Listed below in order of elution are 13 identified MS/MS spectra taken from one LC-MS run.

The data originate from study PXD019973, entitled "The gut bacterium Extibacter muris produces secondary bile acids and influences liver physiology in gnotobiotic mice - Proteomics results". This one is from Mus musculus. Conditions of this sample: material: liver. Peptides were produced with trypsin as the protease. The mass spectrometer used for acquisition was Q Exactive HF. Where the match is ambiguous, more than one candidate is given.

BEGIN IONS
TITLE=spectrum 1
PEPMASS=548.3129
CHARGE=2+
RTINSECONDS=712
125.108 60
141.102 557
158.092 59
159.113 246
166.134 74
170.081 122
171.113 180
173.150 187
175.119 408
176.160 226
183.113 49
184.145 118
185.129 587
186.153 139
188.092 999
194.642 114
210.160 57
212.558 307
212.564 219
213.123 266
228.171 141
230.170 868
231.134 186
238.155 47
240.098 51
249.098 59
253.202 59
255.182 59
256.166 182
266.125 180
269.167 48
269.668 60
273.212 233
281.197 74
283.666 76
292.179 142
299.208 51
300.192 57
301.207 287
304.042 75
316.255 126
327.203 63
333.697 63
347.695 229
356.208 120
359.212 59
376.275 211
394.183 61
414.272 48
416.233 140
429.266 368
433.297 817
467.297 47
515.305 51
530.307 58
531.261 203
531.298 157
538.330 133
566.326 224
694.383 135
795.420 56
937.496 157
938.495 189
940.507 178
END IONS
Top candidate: [+229.1629]-AQHQLNR
Confidence: probable, 95%
Precursor error: -3.2 ppm
Matched intensity: 26%
Protein: Transmembrane O-methyltransferase homolog (Tomt, A1Y9I9)
Matched peaks: 158.09 is y1-NH3+ | 175.12 is y1+ | 230.17 is intact tag | 273.21 is a1+ | 301.21 is b1+ | 347.70 is b4++ | 429.27 is b2+ | 530.31 is y4+ | 538.33 is a3+ | 566.33 is b3+ | 694.38 is b4+ | 795.42 is y6+

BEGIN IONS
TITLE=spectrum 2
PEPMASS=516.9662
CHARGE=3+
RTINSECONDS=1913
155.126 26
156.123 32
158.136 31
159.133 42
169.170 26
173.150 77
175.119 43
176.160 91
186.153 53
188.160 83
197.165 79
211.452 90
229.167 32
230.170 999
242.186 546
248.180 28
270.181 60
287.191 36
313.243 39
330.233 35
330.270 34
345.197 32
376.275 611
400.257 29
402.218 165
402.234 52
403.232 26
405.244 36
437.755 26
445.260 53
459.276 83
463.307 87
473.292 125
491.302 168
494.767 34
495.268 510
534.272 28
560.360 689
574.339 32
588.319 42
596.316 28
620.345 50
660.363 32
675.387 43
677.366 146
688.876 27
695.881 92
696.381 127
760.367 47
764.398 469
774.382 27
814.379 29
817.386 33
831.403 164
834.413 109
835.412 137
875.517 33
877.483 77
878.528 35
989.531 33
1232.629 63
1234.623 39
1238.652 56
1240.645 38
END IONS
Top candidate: [+229.1629]-GDDK[+229.1629]DPSK[+229.1629]
Confidence: confident, 99%
Precursor error: +0.3 ppm
Matched intensity: 45%
Protein: Cytochrome b5 type B (Cyb5b, Q9CQX2)
Matched peaks: 230.17 is intact tag | 287.19 is b1+ | 376.28 is y1+ | 402.22 is b2+ | 437.76 is b4++ | 463.31 is y2+ | 495.27 is b5++ | 560.36 is y3+ | 574.34 is y6++ | 588.32 is internal DDK[+229.1629] | 675.39 is y4+ | 989.53 is b5+

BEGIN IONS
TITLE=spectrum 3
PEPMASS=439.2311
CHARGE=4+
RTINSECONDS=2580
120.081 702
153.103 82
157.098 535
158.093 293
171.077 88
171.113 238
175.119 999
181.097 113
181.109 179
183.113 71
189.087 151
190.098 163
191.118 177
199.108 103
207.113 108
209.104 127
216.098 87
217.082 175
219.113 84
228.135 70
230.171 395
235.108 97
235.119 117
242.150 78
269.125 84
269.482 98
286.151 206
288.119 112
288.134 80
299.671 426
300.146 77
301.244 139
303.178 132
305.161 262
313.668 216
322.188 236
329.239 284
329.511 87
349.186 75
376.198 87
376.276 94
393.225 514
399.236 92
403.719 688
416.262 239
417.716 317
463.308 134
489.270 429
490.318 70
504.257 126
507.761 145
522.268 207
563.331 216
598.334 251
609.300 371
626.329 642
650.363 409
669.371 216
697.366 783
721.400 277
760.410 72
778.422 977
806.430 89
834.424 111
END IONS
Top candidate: [+229.1629]-VC[+57.0215]HAHPTLSEAFR
Confidence: confident, 99%
Precursor error: +1.2 ppm
Matched intensity: 62%
Protein: Dihydrolipoyl dehydrogenase, mitochondrial (Dld, O08749)
Matched peaks: 120.08 is imm F | 158.09 is y1-NH3+ | 171.11 is internal PT-CO | 175.12 is y1+ | 181.10 is internal PT-H2O | 181.11 is internal HA-CO | 189.09 is internal SE-CO | 191.12 is internal AF-CO | 199.11 is internal PT | 209.10 is internal HA | 217.08 is internal SE | 219.11 is internal AF | 230.17 is intact tag | 235.12 is internal HP | 288.12 is internal SEA | 301.24 is a1+ | 305.16 is y2-NH3+ | 313.67 is b3++ | 322.19 is y2+ | 329.24 is b1+ | 349.19 is b4++ | 376.20 is y3-NH3+ | 393.23 is y3+ | 417.72 is b5++ | 489.27 is b2+ | 504.26 is y4-H2O+ | 507.76 is b7-H2O++ | 522.27 is y4+ | 598.33 is a3+ | 609.30 is y5+ | 626.33 is b3+ | 669.37 is a4+ | 697.37 is b4+ | 806.43 is a5+ | 834.42 is b5+

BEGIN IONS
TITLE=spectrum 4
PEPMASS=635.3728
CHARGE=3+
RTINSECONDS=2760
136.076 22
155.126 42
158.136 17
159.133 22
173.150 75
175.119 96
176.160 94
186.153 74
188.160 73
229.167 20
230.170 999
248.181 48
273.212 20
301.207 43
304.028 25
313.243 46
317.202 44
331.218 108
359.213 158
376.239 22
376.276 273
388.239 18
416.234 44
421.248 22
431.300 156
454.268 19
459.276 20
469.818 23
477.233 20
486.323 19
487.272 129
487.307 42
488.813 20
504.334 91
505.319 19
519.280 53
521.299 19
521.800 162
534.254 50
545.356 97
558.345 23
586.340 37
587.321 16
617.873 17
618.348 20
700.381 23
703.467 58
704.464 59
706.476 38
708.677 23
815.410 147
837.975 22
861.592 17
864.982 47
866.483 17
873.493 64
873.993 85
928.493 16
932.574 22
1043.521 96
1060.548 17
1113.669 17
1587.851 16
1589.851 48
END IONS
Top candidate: [+229.1629]-EQVNDLDK[+229.1629]QK[+229.1629]
Confidence: confident, 99%
Precursor error: -0.9 ppm
Matched intensity: 58%
Protein: Melanoma inhibitory activity protein 2 (Mia2, Q91ZV0)
Matched peaks: 230.17 is intact tag | 331.22 is a1+ | 359.21 is b1+ | 376.28 is y1+ | 431.30 is y3++ | 459.28 is a2+ | 486.32 is y2-H2O+ | 487.27 is b2+ | 487.31 is y2-NH3+ | 488.81 is y4++ | 504.33 is y2+ | 545.36 is y5++ | 558.35 is a3+ | 586.34 is b3+ | 700.38 is b4+ | 815.41 is b5+ | 861.59 is y3+ | 928.49 is b6+ | 1043.52 is b7+

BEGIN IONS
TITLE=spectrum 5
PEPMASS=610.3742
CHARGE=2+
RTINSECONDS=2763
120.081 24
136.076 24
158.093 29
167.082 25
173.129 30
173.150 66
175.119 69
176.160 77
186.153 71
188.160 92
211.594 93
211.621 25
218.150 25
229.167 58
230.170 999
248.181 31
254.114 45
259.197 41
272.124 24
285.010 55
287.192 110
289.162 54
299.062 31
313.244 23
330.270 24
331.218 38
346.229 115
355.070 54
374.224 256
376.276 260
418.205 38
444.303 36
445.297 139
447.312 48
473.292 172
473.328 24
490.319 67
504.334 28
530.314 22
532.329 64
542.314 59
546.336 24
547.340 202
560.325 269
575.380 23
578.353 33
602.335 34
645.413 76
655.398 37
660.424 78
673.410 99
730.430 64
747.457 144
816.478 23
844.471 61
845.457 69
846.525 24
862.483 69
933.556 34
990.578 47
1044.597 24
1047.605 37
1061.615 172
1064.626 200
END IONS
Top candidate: [+229.1629]-GSVSLGNK[+229.1629]
Confidence: confident, 99%
Precursor error: +0.1 ppm
Matched intensity: 63%
Protein: Sorbitol dehydrogenase (Sord, Q64442)
Matched peaks: 230.17 is intact tag | 259.20 is a1+ | 287.19 is b1+ | 346.23 is a2+ | 374.22 is b2+ | 376.28 is y1+ | 445.30 is a3+ | 473.29 is b3+ | 490.32 is y2+ | 530.31 is y3-NH3+ | 532.33 is a4+ | 542.31 is b4-H2O+ | 547.34 is y3+ | 560.33 is b4+ | 645.41 is a5+ | 655.40 is b5-H2O+ | 660.42 is y4+ | 673.41 is b5+ | 730.43 is b6+ | 747.46 is y5+ | 816.48 is a7+ | 844.47 is b7+ | 846.53 is y6+ | 933.56 is y7+

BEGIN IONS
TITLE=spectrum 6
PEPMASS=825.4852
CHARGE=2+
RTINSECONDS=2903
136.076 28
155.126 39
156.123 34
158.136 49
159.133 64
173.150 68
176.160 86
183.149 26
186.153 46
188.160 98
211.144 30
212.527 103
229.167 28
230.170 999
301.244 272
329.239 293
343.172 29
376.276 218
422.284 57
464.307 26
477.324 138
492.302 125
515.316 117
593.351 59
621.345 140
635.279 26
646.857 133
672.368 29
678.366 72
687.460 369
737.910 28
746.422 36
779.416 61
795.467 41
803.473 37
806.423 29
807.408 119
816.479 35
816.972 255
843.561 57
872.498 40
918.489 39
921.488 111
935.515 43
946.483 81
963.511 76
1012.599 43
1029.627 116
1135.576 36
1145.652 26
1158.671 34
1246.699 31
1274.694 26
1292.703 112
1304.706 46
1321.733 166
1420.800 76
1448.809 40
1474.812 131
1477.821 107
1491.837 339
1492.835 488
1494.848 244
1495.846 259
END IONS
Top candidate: [+229.1629]-VYEGERPLTK[+229.1629]
Confidence: confident, 99%
Precursor error: +0.3 ppm
Matched intensity: 58%
Protein: Endoplasmic reticulum chaperone BiP (Hspa5, P20029)
Matched peaks: 136.08 is imm Y | 183.15 is internal PL-CO | 211.14 is internal PL | 230.17 is intact tag | 301.24 is a1+ | 329.24 is b1+ | 343.17 is internal GER | 376.28 is y1+ | 422.28 is y5++ | 464.31 is a2+ | 477.32 is y2+ | 492.30 is b2+ | 515.32 is y7++ | 593.35 is a3+ | 621.35 is b3+ | 678.37 is b4+ | 687.46 is y4+ | 779.42 is a5+ | 807.41 is b5+ | 816.48 is parent-H2O++ | 816.97 is parent-NH3++ | 843.56 is y5+ | 935.52 is a6+ | 946.48 is b6-NH3+ | 963.51 is b6+ | 1012.60 is y7-NH3+ | 1029.63 is y7+ | 1158.67 is y8+ | 1246.70 is a9+ | 1274.69 is b9+ | 1304.71 is y9-NH3+ | 1321.73 is y9+

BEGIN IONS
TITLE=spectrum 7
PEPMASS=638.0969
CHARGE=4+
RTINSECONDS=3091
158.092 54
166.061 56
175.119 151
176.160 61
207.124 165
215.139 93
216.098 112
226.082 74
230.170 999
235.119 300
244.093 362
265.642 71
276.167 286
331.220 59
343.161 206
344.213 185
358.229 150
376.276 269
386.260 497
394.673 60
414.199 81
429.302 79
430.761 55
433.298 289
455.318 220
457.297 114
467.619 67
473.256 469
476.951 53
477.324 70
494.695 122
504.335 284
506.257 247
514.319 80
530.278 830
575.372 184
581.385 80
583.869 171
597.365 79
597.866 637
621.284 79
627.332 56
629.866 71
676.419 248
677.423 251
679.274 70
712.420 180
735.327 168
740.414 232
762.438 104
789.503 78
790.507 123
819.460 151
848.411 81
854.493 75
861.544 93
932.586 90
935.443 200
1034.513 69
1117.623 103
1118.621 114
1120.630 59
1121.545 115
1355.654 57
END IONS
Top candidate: [+229.1629]-QDGPLPK[+229.1629]PHSVSLNDTETR
Confidence: confident, 99%
Precursor error: -2.6 ppm
Matched intensity: 48%
Protein: Vesicle-associated membrane protein-associated protein A (Vapa, Q9WV55)
Matched peaks: 158.09 is y1-NH3+ | 175.12 is y1+ | 230.17 is intact tag | 276.17 is y2+ | 343.16 is internal LND | 358.23 is b1+ | 473.26 is b2+ | 476.95 is b9+++ | 506.26 is y4+ | 530.28 is b3+ | 597.87 is b7++ | 621.28 is y5+ | 627.33 is b4+ | 712.42 is a5+ | 735.33 is y6+ | 740.41 is b5+ | 819.46 is b6-H2O+ | 848.41 is y7+ | 935.44 is y8+ | 1034.51 is y9+ | 1121.55 is y10+ | 1355.65 is y12+

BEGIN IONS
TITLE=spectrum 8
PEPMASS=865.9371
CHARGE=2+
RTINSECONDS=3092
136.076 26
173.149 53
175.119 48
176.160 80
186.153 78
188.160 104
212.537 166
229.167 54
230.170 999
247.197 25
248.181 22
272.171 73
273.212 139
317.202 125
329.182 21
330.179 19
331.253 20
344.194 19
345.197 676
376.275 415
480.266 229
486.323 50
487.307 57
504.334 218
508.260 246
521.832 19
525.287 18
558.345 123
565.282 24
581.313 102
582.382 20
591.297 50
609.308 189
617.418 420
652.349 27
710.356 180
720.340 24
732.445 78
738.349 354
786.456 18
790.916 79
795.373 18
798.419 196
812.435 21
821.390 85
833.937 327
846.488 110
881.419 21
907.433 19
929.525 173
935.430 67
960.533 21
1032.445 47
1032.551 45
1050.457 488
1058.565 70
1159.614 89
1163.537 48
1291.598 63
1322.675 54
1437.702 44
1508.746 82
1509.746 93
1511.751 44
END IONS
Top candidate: [+229.1629]-DYTEM[+15.9949]NDLQK[+229.1629]
Confidence: confident, 99%
Precursor error: -0.1 ppm
Matched intensity: 76%
Protein: Glutathione peroxidase 1 (Gpx1, P11352)
Matched peaks: 136.08 is imm Y | 230.17 is intact tag | 317.20 is a1+ | 345.20 is b1+ | 376.28 is y1+ | 480.27 is a2+ | 486.32 is y2-H2O+ | 487.31 is y2-NH3+ | 504.33 is y2+ | 508.26 is b2+ | 581.31 is a3+ | 591.30 is b3-H2O+ | 609.31 is b3+ | 617.42 is y3+ | 710.36 is a4+ | 720.34 is b4-H2O+ | 732.45 is y4+ | 738.35 is b4+ | 821.39 is b5-CH4SO+ | 833.94 is parent-CH4SO++ | 846.49 is y5+ | 929.53 is y6-CH4SO+ | 935.43 is b6-CH4SO+ | 1050.46 is b7-CH4SO+ | 1058.57 is y7-CH4SO+ | 1159.61 is y8-CH4SO+ | 1163.54 is b8-CH4SO+ | 1291.60 is b9-CH4SO+ | 1322.68 is y9-CH4SO+

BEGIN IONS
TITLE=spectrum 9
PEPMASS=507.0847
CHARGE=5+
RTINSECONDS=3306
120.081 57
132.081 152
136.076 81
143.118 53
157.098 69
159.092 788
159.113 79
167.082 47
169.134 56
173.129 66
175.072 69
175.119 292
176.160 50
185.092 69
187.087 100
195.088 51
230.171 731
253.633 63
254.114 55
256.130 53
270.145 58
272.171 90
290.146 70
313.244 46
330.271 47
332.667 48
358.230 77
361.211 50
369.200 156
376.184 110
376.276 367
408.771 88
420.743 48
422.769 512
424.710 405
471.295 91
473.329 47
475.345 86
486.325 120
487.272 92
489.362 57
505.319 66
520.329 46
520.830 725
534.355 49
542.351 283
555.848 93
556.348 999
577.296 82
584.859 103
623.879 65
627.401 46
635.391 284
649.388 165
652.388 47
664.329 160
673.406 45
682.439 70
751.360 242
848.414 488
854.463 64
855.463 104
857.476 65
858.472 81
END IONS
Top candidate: [+229.1629]-QEK[+229.1629]PVAWLSSVPSSAHGHR
Confidence: confident, 99%
Precursor error: +2.4 ppm
Matched intensity: 65%
Protein: CD1d1 antigen (Cd1d1, A0A0R4J090)
Matched peaks: 157.10 is internal PS-CO | 159.09 is imm W | 167.08 is internal PS-H2O | 175.07 is internal SS | 175.12 is y1+ | 185.09 is internal PS | 195.09 is internal HG | 230.17 is intact tag | 253.63 is y4++ | 332.67 is y6++ | 358.23 is b1+ | 369.20 is y3+ | 376.18 is y7++ | 422.77 is b3++ | 424.71 is y8++ | 471.30 is b4++ | 487.27 is b2+ | 520.83 is b5++ | 556.35 is b6++ | 577.30 is y5+ | 649.39 is b7++ | 664.33 is y6+ | 751.36 is y7+ | 848.41 is y8+

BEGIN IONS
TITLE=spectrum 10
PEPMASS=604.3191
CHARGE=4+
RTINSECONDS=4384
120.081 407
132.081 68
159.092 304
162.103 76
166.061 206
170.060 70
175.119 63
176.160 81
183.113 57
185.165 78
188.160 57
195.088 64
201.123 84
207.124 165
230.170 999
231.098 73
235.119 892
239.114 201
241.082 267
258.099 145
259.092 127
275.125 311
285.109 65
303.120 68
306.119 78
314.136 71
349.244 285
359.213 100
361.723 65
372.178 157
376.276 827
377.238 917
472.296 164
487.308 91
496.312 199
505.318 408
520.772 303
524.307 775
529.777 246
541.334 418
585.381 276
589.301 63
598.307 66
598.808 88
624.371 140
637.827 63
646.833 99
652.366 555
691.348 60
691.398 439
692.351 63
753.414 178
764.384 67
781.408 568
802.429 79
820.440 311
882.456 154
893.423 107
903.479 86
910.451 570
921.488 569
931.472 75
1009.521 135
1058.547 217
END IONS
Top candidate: [+229.1629]-FFQEEVIPHHTEWEK[+229.1629]
Confidence: confident, 99%
Precursor error: +0.0 ppm
Matched intensity: 83%
Protein: Long-chain specific acyl-CoA dehydrogenase, mitochondrial (Acadl, P51174)
Matched peaks: 120.08 is imm F | 159.09 is imm W | 207.12 is internal PH-CO | 230.17 is intact tag | 231.10 is internal TE | 235.12 is internal PH | 239.11 is internal HT | 241.08 is internal EE-H2O | 259.09 is internal EE | 275.13 is internal HH | 349.24 is a1+ | 372.18 is internal PHH | 376.28 is y1+ | 377.24 is b1+ | 487.31 is y2-H2O+ | 496.31 is a2+ | 505.32 is y2+ | 520.77 is y6-H2O++ | 524.31 is b2+ | 529.78 is y6++ | 589.30 is y7-H2O++ | 598.31 is y7++ | 598.81 is y7++ M+1 | 624.37 is a3+ | 637.83 is y8-H2O++ | 646.83 is y8++ | 652.37 is b3+ | 691.40 is y3+ | 753.41 is a4+ | 764.38 is b4-NH3+ | 781.41 is b4+ | 802.43 is y4-H2O+ | 820.44 is y4+ | 882.46 is a5+ | 893.42 is b5-NH3+ | 903.48 is y5-H2O+ | 910.45 is b5+ | 921.49 is y5+ | 1009.52 is b6+ | 1058.55 is y6+

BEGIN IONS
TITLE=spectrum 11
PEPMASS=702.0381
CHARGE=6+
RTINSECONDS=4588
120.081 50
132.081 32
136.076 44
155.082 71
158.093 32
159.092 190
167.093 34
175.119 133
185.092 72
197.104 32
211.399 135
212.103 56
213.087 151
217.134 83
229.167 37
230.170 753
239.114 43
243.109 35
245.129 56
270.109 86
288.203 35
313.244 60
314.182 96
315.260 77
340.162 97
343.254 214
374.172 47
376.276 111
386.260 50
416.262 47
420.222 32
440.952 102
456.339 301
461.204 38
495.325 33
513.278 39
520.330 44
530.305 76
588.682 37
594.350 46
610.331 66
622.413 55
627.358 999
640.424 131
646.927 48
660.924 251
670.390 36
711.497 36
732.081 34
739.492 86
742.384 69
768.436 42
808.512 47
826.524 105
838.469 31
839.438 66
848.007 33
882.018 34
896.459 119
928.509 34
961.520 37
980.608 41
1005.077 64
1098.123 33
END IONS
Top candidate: [+229.1629]-ILPSVSHK[+229.1629]PFESIDQGHVTHNWDEVGPDPNQLR
Confidence: confident, 99%
Precursor error: +4.7 ppm
Matched intensity: 85%
Protein: Homogentisate 1,2-dioxygenase (Hgd, O09173)
Matched peaks: 120.08 is imm F | 155.08 is internal GP | 158.09 is y1-NH3+ | 159.09 is imm W | 175.12 is y1+ | 185.09 is internal PS | 212.10 is internal PN | 213.09 is internal PD | 217.13 is internal PF-CO | 230.17 is intact tag | 239.11 is internal TH | 243.11 is internal NQ | 245.13 is internal PF | 270.11 is internal GPD | 288.20 is y2+ | 314.18 is y5++ | 315.26 is a1+ | 340.16 is internal PNQ | 343.25 is b1+ | 374.17 is internal PFE | 416.26 is y3+ | 420.22 is y7++ | 440.95 is b8+++ | 456.34 is b2+ | 461.20 is internal PFES | 495.33 is internal HK[+229.1629] | 513.28 is y4-NH3+ | 530.31 is y4+ | 594.35 is b12+++ | 610.33 is y5-NH3+ | 622.41 is b4-H2O+ | 627.36 is y5+ | 640.42 is b4+ | 660.92 is b8++ | 670.39 is b14+++ | 711.50 is a5+ | 732.08 is b16+++ | 739.49 is b5+ | 742.38 is y6+ | 808.51 is b6-H2O+ | 826.52 is b6+ | 839.44 is y7+ | 882.02 is b12-H2O++ | 896.46 is y8+ | 1005.08 is b14++

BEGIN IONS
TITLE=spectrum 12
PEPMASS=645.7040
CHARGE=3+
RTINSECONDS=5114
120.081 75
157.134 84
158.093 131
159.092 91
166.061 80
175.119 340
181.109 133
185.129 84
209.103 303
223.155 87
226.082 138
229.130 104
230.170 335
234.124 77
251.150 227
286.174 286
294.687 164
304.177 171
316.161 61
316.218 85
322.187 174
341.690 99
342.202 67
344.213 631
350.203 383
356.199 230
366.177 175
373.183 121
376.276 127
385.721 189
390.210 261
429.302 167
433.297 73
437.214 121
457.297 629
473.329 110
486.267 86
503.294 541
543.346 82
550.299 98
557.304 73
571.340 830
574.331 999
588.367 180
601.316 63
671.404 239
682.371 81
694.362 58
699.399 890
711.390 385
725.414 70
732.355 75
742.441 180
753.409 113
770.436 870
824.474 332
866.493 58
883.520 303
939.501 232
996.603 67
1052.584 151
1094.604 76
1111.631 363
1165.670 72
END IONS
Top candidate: [+229.1629]-NLNQALLDLHALGSAR
Confidence: confident, 99%
Precursor error: +0.1 ppm
Matched intensity: 82%
Matched peaks: 157.13 is internal AL-CO | 158.09 is y1-NH3+ | 175.12 is y1+ | 181.11 is internal HA-CO | 185.13 is internal AL | 209.10 is internal HA | 223.16 is internal LH-CO | 229.13 is y2-NH3+ | 230.17 is intact tag | 251.15 is internal LH | 316.16 is y3-NH3+ | 316.22 is a1+ | 322.19 is internal LHA | 342.20 is internal LLD | 344.21 is b1+ | 356.20 is y7++ | 366.18 is internal DLH | 373.18 is y4-NH3+ | 390.21 is y4+ | 429.30 is a2+ | 437.21 is internal DLHA | 457.30 is b2+ | 486.27 is y5-NH3+ | 503.29 is y5+ | 543.35 is a3+ | 557.30 is y6-NH3+ | 571.34 is b3+ | 574.33 is y6+ | 671.40 is a4+ | 682.37 is b4-NH3+ | 694.36 is y7-NH3+ | 699.40 is b4+ | 711.39 is y7+ | 742.44 is a5+ | 753.41 is b5-NH3+ | 770.44 is b5+ | 824.47 is y8+ | 866.49 is b6-NH3+ | 883.52 is b6+ | 939.50 is y9+ | 996.60 is b7+ | 1052.58 is y10+ | 1094.60 is b8-NH3+ | 1111.63 is b8+ | 1165.67 is y11+

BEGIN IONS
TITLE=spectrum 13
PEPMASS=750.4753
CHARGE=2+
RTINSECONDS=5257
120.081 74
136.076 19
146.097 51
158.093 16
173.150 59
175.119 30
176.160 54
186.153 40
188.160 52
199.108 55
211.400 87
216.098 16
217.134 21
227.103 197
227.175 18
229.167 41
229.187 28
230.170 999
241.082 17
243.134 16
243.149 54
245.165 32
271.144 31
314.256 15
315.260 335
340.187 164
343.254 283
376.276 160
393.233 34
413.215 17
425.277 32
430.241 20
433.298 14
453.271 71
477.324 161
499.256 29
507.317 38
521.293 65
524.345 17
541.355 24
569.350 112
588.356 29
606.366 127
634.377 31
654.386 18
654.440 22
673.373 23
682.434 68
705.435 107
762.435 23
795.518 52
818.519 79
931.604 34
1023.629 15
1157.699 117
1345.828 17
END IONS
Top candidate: [+229.1629]-LPEILVETK[+229.1629]
Confidence: confident, 99%
Precursor error: -1.1 ppm
Matched intensity: 68%
Protein: Probable D-lactate dehydrogenase, mitochondrial (Ldhd, Q7TNG8)
Matched peaks: 230.17 is intact tag | 315.26 is a1+ | 340.19 is internal PEI | 343.25 is b1+ | 376.28 is y1+ | 453.27 is internal PEIL | 477.32 is y2+ | 541.36 is a3+ | 569.35 is b3+ | 588.36 is y3-H2O+ | 606.37 is y3+ | 654.44 is a4+ | 682.43 is b4+ | 705.44 is y4+ | 795.52 is b5+ | 818.52 is y5+ | 931.60 is y6+ | 1023.63 is b7+ | 1157.70 is y8+